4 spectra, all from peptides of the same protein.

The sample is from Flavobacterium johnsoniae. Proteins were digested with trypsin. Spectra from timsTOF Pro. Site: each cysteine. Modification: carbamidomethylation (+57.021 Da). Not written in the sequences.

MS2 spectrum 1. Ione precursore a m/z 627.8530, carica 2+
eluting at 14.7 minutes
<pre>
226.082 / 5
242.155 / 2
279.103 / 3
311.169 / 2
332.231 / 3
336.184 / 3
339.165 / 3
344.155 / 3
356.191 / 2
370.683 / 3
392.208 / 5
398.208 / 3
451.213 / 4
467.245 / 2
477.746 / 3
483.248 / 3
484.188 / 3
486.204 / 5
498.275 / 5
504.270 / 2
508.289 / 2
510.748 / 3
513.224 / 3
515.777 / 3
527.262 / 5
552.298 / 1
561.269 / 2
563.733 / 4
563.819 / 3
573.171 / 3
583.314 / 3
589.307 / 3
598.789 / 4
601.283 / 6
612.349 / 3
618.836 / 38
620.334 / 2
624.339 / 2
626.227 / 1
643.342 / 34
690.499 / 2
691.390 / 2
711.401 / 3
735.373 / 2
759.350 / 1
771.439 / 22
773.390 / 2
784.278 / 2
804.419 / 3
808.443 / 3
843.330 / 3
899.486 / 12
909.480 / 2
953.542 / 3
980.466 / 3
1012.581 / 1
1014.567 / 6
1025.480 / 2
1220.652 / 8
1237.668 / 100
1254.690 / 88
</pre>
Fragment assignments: 226.082 b2-NH3, 339.165 b3-NH3, 356.191 b3, 498.275 y8-NH3++, 563.819 y9++, 612.349 b5, 618.836 parent-H2O++, 643.342 y5, 691.390 b6-H2O, 771.439 y6, 899.486 y7, 1012.581 y8, 1254.690 parent
Best match: QNLQKPLEER
Estimated confidence: strong, 90%

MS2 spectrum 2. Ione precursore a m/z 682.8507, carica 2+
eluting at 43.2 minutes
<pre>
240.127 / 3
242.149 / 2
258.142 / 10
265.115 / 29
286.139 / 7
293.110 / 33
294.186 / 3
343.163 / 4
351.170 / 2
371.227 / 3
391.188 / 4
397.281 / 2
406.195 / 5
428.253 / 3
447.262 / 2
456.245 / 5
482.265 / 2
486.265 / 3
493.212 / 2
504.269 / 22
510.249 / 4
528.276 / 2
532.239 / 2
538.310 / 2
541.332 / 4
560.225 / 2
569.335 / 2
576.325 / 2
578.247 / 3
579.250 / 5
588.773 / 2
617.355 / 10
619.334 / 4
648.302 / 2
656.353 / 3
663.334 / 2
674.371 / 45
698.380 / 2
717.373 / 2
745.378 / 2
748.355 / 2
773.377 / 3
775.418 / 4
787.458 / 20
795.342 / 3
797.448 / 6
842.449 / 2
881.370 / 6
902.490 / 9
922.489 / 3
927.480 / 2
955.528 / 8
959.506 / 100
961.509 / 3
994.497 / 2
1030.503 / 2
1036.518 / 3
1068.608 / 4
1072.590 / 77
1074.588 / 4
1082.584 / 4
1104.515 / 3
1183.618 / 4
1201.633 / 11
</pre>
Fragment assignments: 258.142 y2-H2O, 265.115 a2, 286.139 internal IGD, 293.110 b2, 343.163 internal GDIG, 391.188 y3, 397.281 internal IGIL, 406.195 b3, 486.265 y4-H2O, 504.269 y4, 528.276 y10-NH3++, 578.247 b5, 617.355 y5, 656.353 y6-H2O, 674.371 y6, 748.355 b7, 787.458 y7, 902.490 y8, 959.506 y9, 1072.590 y10, 1183.618 y11-H2O, 1201.633 y11
Best match: YEIGDIGILDEK
Estimated confidence: very strong, 99%

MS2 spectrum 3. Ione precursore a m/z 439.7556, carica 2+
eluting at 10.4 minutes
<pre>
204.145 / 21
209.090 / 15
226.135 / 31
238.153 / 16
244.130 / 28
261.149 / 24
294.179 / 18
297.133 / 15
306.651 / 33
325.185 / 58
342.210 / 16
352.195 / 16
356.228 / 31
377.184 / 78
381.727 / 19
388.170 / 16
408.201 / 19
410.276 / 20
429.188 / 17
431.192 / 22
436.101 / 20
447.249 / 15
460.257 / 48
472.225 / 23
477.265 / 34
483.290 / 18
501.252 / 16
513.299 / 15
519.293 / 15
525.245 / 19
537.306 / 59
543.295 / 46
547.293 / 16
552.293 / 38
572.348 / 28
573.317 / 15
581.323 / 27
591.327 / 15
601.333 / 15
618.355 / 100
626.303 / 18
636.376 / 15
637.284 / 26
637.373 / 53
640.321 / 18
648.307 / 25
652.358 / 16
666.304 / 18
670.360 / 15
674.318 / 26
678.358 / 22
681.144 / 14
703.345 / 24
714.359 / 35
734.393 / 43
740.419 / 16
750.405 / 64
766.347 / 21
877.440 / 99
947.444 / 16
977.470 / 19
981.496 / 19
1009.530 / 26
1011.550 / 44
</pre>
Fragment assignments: 244.130 y2-NH3, 261.149 y2, 325.185 b3-NH3, 342.210 b3, 356.228 y3-H2O, 537.306 y4, 601.333 b5-NH3, 618.355 b5, 636.376 y5, 750.405 y6
Best match: KNVYLNK
Estimated confidence: strong, 95%

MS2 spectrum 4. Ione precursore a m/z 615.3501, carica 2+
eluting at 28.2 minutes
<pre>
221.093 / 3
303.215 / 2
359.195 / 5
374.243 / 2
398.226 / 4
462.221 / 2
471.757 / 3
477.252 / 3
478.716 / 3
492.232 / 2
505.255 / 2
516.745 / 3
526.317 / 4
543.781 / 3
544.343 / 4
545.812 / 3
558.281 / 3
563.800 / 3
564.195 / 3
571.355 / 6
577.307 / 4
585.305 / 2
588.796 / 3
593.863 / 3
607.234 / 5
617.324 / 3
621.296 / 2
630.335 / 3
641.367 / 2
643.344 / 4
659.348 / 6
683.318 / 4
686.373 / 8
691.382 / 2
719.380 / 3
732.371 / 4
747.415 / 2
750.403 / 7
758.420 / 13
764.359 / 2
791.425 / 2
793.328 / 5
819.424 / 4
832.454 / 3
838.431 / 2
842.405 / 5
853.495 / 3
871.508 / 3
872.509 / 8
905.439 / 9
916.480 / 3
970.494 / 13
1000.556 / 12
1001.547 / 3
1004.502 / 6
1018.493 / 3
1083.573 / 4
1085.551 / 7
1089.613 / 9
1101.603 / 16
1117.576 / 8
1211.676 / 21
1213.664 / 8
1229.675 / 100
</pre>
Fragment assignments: 359.195 b3, 526.317 y4-H2O, 571.355 b5, 659.348 y5, 686.373 b6, 758.420 y6, 853.495 y7-H2O, 871.508 y7, 970.494 b8, 1000.556 y8, 1083.573 b9, 1101.603 y9
Best match: KTEIVDFHLK
Estimated confidence: very strong, 99%

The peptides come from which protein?
Phenylacetate-CoA ligase (SAMN05444388_101906, A0A1M5HL63).

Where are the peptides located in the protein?
KTEIVDFHLK (42-51), QNLQKPLEER (77-86), KNVYLNK (94-100), YEIGDIGILDEK (311-322).

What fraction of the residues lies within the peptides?
39 of 436 residues, which is 9%.